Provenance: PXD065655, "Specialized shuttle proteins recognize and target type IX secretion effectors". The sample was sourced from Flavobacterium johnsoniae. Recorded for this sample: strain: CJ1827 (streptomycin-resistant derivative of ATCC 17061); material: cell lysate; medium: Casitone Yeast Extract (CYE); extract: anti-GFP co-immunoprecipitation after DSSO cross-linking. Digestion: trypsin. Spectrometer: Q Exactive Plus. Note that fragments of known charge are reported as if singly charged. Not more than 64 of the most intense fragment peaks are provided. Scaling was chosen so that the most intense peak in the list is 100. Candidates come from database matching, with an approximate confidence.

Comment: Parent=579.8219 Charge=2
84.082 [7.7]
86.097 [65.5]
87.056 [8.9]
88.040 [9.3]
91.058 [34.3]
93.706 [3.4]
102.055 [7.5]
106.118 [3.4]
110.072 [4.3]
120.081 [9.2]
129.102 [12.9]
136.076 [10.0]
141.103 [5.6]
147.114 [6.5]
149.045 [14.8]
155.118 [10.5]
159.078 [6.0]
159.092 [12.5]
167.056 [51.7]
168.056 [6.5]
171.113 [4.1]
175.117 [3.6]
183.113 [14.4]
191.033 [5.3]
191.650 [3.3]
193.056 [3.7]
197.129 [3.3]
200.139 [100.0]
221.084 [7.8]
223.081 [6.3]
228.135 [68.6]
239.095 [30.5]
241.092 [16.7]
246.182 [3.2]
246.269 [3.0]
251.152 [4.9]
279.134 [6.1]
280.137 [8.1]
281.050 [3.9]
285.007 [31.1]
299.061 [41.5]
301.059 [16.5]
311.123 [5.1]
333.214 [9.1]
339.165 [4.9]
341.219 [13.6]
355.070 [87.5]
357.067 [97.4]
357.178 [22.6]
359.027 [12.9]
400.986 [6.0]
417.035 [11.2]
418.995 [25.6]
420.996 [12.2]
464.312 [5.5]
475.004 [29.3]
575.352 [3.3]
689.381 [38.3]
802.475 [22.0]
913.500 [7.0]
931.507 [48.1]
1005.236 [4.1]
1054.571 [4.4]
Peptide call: NIEIGGLESVK
Estimated probability: 0.99
Calculated monoisotopic mass: 1157.6292 Da
Precursor mass error: +0.0 ppm
Matched intensity: 39%
Backbone bonds with an ion: 6 of 10
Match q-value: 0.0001
Source protein: TraB/GumN family protein (SAMN05444388_1085, A0A1M5R576)
Species: Flavobacterium johnsoniae
Assignments:
mz,ion
200.139,a2
228.135,b2
86.097,immonium L/I
931.507,y9
689.381,y7
357.178,b3
802.475,y8
341.219,internal IGGL
129.102,y1-H2O
333.214,y3
87.056,a1
84.082,immonium K-NH3
102.055,immonium E
913.500,y9-H2O
147.114,y1
339.165,b3-H2O
246.182,y2